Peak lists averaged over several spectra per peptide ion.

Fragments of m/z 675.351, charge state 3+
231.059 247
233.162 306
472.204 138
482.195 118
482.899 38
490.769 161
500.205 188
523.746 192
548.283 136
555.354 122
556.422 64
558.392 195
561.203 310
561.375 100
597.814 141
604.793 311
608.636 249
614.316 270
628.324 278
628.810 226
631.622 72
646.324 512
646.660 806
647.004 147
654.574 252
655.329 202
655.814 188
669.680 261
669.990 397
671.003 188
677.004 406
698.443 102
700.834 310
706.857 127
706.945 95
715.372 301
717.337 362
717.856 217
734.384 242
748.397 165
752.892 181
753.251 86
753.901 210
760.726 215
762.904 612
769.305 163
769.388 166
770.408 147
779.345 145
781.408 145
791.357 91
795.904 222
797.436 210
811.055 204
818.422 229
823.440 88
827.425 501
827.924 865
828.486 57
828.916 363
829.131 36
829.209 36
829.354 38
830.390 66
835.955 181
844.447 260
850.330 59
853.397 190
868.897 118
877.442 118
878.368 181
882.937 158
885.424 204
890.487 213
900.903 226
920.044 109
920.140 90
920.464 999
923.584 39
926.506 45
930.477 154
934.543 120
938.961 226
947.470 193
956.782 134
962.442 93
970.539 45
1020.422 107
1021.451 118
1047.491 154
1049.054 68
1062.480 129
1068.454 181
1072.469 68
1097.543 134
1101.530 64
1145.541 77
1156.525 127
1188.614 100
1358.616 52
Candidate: SPWELRPIN(deam)SQC(cam)GLLPR, 80%; else SPWELRPINSQ(deam)C(cam)GLLPR, 10%
Positional isomers that this scan does not fully resolve.
Peak identities for the leading candidate: 920.464 [y15^2]; 827.924 [y14^2 13C]; 762.904 [y13^2]; 646.324 [b11-H2O^2]; 827.425 [y14^2]; 715.372 [y6]; 628.324 [y11^2]; 669.680 [prec-NH3^3]; 818.422 [y14-H2O^2]; 753.901 [y13-H2O^2]; 655.329 [b11^2]; 500.205 [b4]; 769.388 [b6]; 930.477 [y8]; 472.204 [a4]; 555.354 [y5]; 482.195 [b4-H2O]

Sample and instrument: Material from Zea mays was analysed. Which fragmentation method? CID.